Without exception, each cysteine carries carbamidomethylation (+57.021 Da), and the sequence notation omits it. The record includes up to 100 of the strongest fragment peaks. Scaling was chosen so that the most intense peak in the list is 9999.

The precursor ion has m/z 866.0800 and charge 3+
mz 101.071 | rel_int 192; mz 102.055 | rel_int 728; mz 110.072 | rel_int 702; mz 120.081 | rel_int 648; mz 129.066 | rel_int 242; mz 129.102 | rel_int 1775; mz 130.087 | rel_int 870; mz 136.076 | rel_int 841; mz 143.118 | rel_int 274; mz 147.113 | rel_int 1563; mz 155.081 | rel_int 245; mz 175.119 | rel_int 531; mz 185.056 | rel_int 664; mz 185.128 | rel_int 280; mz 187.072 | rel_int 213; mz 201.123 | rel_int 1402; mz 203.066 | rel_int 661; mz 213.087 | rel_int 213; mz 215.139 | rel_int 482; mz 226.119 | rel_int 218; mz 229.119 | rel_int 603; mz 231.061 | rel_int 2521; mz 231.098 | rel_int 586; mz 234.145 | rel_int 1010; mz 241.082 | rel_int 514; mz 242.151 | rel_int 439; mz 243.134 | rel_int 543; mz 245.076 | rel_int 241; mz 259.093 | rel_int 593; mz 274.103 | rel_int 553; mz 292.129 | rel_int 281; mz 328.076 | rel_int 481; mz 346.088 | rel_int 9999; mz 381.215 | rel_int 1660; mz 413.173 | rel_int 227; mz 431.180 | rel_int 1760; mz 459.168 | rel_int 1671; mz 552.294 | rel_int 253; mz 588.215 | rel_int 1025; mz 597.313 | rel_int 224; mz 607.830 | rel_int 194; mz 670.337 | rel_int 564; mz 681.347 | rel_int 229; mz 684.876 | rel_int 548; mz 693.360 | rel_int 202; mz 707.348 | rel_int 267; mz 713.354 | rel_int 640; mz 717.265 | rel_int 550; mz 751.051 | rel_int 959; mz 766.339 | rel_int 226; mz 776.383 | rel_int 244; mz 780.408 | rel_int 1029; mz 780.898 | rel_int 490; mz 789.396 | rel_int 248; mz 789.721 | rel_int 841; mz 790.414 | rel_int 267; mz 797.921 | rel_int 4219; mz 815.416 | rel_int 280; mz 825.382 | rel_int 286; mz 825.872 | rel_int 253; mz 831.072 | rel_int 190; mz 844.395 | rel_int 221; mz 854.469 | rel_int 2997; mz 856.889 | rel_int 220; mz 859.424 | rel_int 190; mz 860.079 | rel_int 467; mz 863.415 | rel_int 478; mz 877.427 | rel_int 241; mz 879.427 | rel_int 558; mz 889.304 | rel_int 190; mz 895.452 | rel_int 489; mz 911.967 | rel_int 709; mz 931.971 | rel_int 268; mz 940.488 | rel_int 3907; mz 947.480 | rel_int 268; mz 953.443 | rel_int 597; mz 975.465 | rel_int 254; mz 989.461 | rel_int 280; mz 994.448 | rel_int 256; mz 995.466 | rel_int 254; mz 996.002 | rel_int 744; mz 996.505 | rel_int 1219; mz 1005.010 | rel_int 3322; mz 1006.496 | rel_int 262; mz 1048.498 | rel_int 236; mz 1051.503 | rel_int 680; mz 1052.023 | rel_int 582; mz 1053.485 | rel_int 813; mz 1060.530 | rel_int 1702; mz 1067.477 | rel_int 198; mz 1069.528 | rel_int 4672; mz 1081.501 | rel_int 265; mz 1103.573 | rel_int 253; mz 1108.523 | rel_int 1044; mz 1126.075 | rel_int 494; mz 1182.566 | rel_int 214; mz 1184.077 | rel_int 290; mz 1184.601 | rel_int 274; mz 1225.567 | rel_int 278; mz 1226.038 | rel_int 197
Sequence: DDDIEEGDLPEHKRPSAPVDFSK [0.99]
Modifications: none
Formula: C111H170N30O42
Precursor error: +3.6 ppm
Share of listed intensity explained: 76%
Backbone bonds with an ion: 14 of 22
Protein: LRP chaperone MESD (MESD, Q14696)
Position in protein: 73-95
Neutral mass: 2595.218 Da
Residues the ladder does not order: P10-E11, H12-K13, P15-D20
What each peak is: 102.055 is imm E, 110.072 is imm H, 120.081 is imm F, 129.102 is y(1)-H2O, 130.087 is y(1)-NH3, 147.113 is y(1), 187.072 is internal EG, 201.123 is internal DI-CO, 203.066 is a(2), 215.139 is internal IE-CO, 229.119 is internal DI, 231.061 is b(2), 231.098 is internal EE-CO, 234.145 is y(2), 241.082 is internal EE-H2O, 243.134 is internal IE, 259.093 is internal EE, 328.076 is b(3)-H2O, 346.088 is b(3), 381.215 is y(3), 431.180 is a(4), 459.168 is b(4), 552.294 is y(10)(2+), 588.215 is b(5), 607.830 is y(11)-NH3(2+), 684.876 is y(12)(2+), 717.265 is b(6), 751.051 is y(20)(3+), 789.396 is y(14)-NH3(2+), 797.921 is y(14)(2+), 825.382 is b(14)(2+), 854.469 is y(15)(2+), 860.079 is precursor-H2O(3+), 889.304 is b(8), 911.967 is y(16)(2+), 931.971 is y(17)-NH3(2+), 940.488 is y(17)(2+), 947.480 is y(9), 996.002 is y(18)-H2O(2+), 996.505 is y(18)-NH3(2+), 1005.010 is y(18)(2+), 1060.530 is y(19)-H2O(2+), 1069.528 is y(19)(2+), 1103.573 is y(10), 1108.523 is b(20)(2+), 1126.075 is y(20)(2+), 1225.567 is b(22)(2+)

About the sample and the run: The sample analysed here came from Homo sapiens. Recorded for this sample: material: formalin-fixed paraffin-embedded tumor tissue; clinical group: diffuse large B-cell lymphoma; mixed: patient tumor and super-SILAC cell line standard; extract: tryptic peptides, strong anion exchange fractionation. Protease for the digest: trypsin. Fragmentation type: HCD.